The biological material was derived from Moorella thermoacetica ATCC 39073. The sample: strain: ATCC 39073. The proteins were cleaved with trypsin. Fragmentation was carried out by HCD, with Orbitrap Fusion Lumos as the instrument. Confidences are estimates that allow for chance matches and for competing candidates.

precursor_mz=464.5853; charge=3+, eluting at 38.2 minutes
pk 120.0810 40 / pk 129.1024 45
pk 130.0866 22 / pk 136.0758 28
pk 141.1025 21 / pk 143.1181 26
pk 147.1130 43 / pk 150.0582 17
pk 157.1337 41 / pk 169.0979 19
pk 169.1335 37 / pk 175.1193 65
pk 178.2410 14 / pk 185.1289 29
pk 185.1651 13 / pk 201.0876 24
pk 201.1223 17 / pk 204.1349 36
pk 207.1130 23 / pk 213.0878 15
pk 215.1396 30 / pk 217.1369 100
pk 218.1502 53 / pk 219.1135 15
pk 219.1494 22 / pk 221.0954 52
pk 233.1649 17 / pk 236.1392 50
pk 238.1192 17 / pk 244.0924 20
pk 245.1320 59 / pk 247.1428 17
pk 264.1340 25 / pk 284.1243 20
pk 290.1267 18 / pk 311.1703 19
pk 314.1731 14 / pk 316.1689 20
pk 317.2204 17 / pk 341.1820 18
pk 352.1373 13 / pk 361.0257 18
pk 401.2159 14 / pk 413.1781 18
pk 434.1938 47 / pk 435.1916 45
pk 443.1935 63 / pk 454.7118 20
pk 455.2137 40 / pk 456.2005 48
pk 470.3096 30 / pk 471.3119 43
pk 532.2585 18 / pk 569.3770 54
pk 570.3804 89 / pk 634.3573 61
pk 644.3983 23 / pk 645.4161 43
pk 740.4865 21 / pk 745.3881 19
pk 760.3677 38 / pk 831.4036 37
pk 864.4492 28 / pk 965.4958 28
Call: LAELTTEPDKFK (very strong)
Formula: C63H102N14O21
Calculated mass: 1390.7344 Da
Mass error: -0.2 ppm
Intensity explained: 18%
Cleavages seen: 6 of 11
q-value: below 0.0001
Measured neutral mass: 1390.734 Da
Peak identities:
pk 120.0810 40 = imm(F) / pk 129.1024 45 = y1-H2O
pk 130.0866 22 = y1-NH3 / pk 136.0758 28 = ?
pk 141.1025 21 = ? / pk 143.1181 26 = ?
pk 147.1130 43 = y1 / pk 150.0582 17 = ?
pk 157.1337 41 = a2 / pk 169.0979 19 = ?
pk 169.1335 37 = ? / pk 175.1193 65 = ?
pk 178.2410 14 = ? / pk 185.1289 29 = b2
pk 185.1651 13 = ? / pk 201.0876 24 = ?
pk 201.1223 17 = ? / pk 204.1349 36 = ?
pk 207.1130 23 = ? / pk 213.0878 15 = ?
pk 215.1396 30 = ? / pk 217.1369 100 = ?
pk 218.1502 53 = ? / pk 219.1135 15 = ?
pk 219.1494 22 = ? / pk 221.0954 52 = ?
pk 233.1649 17 = ? / pk 236.1392 50 = ?
pk 238.1192 17 = ? / pk 244.0924 20 = ?
pk 245.1320 59 = ? / pk 247.1428 17 = ?
pk 264.1340 25 = ? / pk 284.1243 20 = ?
pk 290.1267 18 = ? / pk 311.1703 19 = ?
pk 314.1731 14 = b3 / pk 316.1689 20 = ?
pk 317.2204 17 = ? / pk 341.1820 18 = ?
pk 352.1373 13 = ? / pk 361.0257 18 = ?
pk 401.2159 14 = ? / pk 413.1781 18 = ?
pk 434.1938 47 = ? / pk 435.1916 45 = ?
pk 443.1935 63 = ? / pk 454.7118 20 = ?
pk 455.2137 40 = ? / pk 456.2005 48 = ?
pk 470.3096 30 = ? / pk 471.3119 43 = ?
pk 532.2585 18 = ? / pk 569.3770 54 = ?
pk 570.3804 89 = ? / pk 634.3573 61 = y5
pk 644.3983 23 = ? / pk 645.4161 43 = ?
pk 740.4865 21 = ? / pk 745.3881 19 = y6-H2O
pk 760.3677 38 = ? / pk 831.4036 37 = ?
pk 864.4492 28 = y7 / pk 965.4958 28 = y8